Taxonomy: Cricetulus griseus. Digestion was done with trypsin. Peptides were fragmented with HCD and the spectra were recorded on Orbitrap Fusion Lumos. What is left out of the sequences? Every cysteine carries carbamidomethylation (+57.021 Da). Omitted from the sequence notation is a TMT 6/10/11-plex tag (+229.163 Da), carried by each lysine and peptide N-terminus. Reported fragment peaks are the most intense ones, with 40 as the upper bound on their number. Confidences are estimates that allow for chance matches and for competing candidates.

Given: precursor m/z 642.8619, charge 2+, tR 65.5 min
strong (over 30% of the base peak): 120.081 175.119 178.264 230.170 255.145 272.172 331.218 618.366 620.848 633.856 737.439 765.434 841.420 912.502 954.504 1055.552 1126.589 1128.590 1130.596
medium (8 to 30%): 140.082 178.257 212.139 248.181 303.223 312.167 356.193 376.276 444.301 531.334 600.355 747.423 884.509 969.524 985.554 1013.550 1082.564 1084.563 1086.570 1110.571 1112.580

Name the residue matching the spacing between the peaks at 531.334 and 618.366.
They sit 87.032 apart, and that matches serine (S) (residue mass 87.032).

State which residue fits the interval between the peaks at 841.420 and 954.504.
They sit 113.084 apart, and that matches leucine or isoleucine (L/I) (residue mass 113.084).

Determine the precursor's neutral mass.
By the relation M = (m/z − 1.00728) × 2, M is 1283.709 Da.

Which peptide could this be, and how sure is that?
1. TLSSFFTPR | 99%

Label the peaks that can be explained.
255.15 -> y2-NH3; 765.43 -> b5; 230.17 -> intact tag; 120.08 -> immonium F; 618.37 -> b4; 912.50 -> b6; 272.17 -> y2; 331.22 -> b1; 737.44 -> a5; 175.12 -> y1; 954.50 -> y8; 841.42 -> y7; 633.86 -> p-H2O^2; 444.30 -> b2; 1013.55 -> b7; 747.42 -> b5-H2O; 600.36 -> b4-H2O; 884.51 -> a6; 303.22 -> a1; 531.33 -> b3; 985.55 -> a7; 356.19 -> y3-NH3

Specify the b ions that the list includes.
b1, b2, b3, b4, b5, b6 and b7.

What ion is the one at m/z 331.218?
The ion at m/z 331.218 is b1, corresponding to the first residue (T), charge 1+.

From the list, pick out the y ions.
y1, y2, y7 and y8.